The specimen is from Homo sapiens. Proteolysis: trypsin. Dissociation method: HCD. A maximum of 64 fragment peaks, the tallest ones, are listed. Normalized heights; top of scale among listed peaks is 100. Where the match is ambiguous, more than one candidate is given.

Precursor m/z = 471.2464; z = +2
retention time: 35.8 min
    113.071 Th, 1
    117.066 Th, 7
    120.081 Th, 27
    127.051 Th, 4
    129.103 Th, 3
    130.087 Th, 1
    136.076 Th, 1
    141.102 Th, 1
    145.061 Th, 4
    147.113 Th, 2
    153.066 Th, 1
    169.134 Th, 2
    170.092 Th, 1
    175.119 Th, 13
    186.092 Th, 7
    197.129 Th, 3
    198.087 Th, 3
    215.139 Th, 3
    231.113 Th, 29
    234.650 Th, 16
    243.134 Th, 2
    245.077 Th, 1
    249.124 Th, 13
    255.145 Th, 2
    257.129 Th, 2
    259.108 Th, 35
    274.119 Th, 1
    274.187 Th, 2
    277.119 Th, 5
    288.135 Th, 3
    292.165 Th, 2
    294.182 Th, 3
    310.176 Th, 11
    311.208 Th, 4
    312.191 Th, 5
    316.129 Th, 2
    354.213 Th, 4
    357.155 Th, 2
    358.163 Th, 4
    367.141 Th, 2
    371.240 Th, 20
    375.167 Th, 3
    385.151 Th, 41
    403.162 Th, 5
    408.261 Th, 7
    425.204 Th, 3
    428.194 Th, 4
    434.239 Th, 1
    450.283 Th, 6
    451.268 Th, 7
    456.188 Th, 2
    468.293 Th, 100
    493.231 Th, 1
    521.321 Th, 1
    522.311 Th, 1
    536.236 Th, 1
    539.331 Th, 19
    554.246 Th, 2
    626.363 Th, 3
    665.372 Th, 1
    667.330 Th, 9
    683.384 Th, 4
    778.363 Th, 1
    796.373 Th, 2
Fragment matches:
  175.12 y1
  274.19 y2
  371.24 y3
  468.29 y4
  234.65 y4^2
  539.33 y5
  626.36 y6
  683.38 y7
  259.11 b2
  316.13 b3
  403.16 b4
  354.21 y3-NH3
  450.28 y4-H2O
  451.27 y4-NH3
  665.37 y7-H2O
  385.15 b4-H2O
  456.19 b5-H2O
  231.11 a2
  288.14 a3
  375.17 a4
  117.07 int(GS-CO)
  127.05 int(GS-H2O)
  145.06 int(GS)
  169.13 int(PV-CO)
  197.13 int(PV)
  294.18 int(PPV)
  120.08 imm F
Plausible peptides:
1. (pyro)-QFGSAPPVR, confident
Monoisotopic mass: 940.4767 Da | Intensity explained: 76% | Organism: Homo sapiens | Neutral mass: 940.478 Da